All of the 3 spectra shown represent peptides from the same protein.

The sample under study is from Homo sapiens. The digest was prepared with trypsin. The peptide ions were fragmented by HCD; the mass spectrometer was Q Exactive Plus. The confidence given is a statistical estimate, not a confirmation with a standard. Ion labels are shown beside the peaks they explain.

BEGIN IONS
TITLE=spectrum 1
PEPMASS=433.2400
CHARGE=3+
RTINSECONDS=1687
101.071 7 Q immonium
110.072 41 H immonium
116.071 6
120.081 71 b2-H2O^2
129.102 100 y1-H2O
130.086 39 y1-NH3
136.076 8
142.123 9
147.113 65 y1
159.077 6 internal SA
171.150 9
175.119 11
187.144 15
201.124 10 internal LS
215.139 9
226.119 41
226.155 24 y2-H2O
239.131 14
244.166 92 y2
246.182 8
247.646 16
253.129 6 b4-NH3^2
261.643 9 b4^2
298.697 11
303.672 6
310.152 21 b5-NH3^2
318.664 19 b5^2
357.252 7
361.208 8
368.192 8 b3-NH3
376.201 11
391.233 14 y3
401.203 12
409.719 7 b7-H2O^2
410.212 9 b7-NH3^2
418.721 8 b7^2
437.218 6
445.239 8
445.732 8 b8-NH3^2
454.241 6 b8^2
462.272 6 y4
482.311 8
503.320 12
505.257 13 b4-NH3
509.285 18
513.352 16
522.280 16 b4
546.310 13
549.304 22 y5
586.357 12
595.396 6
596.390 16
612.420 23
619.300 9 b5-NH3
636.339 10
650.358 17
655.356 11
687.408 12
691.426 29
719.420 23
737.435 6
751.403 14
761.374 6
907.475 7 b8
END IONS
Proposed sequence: KQQHNLSAFPK (prob. 99%)

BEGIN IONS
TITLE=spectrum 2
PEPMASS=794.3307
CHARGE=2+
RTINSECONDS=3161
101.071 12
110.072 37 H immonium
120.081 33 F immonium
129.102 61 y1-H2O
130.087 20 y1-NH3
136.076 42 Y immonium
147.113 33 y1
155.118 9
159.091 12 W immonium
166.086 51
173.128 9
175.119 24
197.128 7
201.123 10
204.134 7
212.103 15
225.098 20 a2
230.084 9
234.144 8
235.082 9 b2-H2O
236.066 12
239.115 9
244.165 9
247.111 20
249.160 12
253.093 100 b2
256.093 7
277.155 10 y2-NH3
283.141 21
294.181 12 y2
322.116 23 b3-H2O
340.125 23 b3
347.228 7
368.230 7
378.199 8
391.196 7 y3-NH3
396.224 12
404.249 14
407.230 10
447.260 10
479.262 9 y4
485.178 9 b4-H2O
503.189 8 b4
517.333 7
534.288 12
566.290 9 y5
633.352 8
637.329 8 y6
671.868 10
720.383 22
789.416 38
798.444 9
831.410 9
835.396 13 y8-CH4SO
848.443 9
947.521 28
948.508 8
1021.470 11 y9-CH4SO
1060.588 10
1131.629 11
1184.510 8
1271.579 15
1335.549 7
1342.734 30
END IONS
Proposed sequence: DHSYWDM[Oxidation]ASANFK (prob. 99%)

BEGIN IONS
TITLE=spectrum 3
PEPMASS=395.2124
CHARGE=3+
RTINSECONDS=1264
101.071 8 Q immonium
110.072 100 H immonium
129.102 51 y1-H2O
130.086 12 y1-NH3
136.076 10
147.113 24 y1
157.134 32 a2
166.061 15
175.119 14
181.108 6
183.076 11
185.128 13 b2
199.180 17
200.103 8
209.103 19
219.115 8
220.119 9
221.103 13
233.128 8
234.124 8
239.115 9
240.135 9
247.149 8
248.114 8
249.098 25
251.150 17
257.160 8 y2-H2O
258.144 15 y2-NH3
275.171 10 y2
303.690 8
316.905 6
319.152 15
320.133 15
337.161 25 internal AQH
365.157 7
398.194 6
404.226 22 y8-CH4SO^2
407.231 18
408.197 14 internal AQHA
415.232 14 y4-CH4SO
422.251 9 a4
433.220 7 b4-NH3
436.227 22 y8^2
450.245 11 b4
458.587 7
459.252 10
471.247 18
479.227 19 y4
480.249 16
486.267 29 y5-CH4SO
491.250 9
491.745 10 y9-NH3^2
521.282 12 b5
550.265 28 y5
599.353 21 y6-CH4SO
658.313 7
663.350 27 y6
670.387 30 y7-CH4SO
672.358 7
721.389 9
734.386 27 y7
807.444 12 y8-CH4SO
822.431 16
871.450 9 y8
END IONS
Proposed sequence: LAQHALAGM[Oxidation]QK (prob. 99%)

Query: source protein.
Brefeldin A-inhibited guanine nucleotide-exchange protein 3 (ARFGEF3, Q5TH69).